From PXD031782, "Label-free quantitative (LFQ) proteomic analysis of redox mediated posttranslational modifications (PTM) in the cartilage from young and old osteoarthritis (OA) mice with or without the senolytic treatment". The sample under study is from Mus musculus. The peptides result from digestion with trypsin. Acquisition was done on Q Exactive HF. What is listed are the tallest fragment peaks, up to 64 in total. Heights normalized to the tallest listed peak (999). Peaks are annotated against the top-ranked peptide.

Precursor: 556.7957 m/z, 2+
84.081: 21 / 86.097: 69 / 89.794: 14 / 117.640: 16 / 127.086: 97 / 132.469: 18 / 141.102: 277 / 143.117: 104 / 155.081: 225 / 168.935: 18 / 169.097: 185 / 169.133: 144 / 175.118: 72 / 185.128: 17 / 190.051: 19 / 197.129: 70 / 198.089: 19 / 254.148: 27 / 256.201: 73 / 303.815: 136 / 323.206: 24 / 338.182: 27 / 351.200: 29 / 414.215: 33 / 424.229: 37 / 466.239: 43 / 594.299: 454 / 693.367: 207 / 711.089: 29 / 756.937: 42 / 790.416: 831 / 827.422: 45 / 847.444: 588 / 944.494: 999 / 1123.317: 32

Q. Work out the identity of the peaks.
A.
y1 175.118
y2 338.182
y3 466.239
y4 594.299
y5 693.367
y6 790.416
y7 847.444
y7++ 424.229
y8 944.494
b2 169.097
a2 141.102
int. PG-CO 127.086
int. PG 155.081
int. PV-CO 169.133
int. PV 197.129
int. GPV 254.148
int. PGPV 351.200

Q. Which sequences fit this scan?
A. PAPGPVQQYR
Confidence: confident, 99%
Close rivals: -

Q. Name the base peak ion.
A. The signal at m/z 944.494 corresponds to y8, namely the last 8 residues (PGPVQQYR), charge 1+.

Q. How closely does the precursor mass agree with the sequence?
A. That is an error of -0.5 ppm, since the calculated m/z is 556.7960.